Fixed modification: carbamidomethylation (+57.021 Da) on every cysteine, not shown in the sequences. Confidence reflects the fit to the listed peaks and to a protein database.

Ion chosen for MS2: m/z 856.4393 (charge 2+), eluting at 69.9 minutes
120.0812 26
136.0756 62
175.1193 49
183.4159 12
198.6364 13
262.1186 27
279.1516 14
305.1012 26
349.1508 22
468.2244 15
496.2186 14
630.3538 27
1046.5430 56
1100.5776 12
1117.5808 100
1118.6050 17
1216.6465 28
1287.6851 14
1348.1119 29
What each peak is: 120.0812: immonium F, 136.0756: immonium Y, 175.1193: y1, 262.1186: b3, 349.1508: internal-GGYA, 468.2244: a5, 496.2186: b5, 630.3538: y5, 1046.5430: y9, 1117.5808: y10, 1216.6465: y11, 1287.6851: y12
Matches:
1) FGGYAVASTIDNILDR (high, 90%)
PTMs: none
Formula: C76H118N20O25
Monoisotopic mass: 1710.8577 Da
Bond coverage: 7 of 15
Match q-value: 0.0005
Protein match: Uncharacterized protein (SMACR_06020, A0A8S8ZFK3)
Order not fixed by the main ion series: F1-G3, S8-D11, N12-D15

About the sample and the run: The sample analysed here came from Sordaria macrospora. Experimental condition: genotype: wild type; medium: SWG medium. enzyme=trypsin. The mass spectrometer used was Q Exactive HF, with HCD as the fragmentation method.